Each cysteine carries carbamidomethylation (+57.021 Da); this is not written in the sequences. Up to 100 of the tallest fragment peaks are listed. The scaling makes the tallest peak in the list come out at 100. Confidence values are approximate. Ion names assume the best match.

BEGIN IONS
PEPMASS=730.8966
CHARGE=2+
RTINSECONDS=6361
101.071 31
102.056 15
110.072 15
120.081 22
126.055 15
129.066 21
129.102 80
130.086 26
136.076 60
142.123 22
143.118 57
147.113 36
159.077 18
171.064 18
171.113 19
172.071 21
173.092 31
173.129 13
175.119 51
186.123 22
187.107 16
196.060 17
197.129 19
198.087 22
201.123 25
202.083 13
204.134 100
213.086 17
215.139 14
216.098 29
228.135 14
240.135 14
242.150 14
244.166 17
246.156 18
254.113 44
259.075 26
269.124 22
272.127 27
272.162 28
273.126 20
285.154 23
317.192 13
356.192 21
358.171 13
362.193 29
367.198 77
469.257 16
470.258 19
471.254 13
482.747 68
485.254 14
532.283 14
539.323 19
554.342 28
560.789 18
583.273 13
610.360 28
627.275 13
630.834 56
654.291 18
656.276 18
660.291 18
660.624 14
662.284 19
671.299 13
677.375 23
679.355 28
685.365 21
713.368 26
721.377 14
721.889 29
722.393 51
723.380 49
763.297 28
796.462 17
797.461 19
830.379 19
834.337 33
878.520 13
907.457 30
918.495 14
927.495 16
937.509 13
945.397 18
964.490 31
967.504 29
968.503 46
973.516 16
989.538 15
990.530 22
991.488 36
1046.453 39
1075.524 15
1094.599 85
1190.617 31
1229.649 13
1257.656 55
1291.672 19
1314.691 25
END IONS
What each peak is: 204.134: y2, 1094.599: b10, 129.102: y1-H2O, 367.198: y3, 136.076: imm(Y), 1257.656: b11, 722.393: p-NH3++, 147.113: y1, 907.457: y8, 721.889: p-H2O++, 554.342: b5, 130.086: y1-NH3, 1314.691: b12, 285.154: b3, 186.123: y2-H2O, 172.071: b2, 187.107: y2-NH3, 102.056: imm(E), 532.283: y9++, 317.192: b6-H2O++, 583.273: y5, 878.520: b8
Possible sequences: {"GNLLRPLNSEYGK": "high"}
PTMs: none; Formula: C64H105N19O20; Error: +0.2 ppm; Share of listed intensity explained: 32%; Bonds covered: 8 of 12; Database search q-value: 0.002; Specificity: one end was not made by the enzyme; Order not shown by the fragments: G1-N2, P6-N8, S9-E10

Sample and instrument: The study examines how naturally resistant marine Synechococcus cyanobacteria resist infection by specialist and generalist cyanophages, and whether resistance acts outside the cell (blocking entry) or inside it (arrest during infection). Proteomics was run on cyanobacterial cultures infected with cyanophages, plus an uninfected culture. Experimental condition: organism: Synechococcus; treatment: cyanophage infection. Proteolytic enzyme: trypsin. MS instrument: Q Exactive | fragmentation: HCD.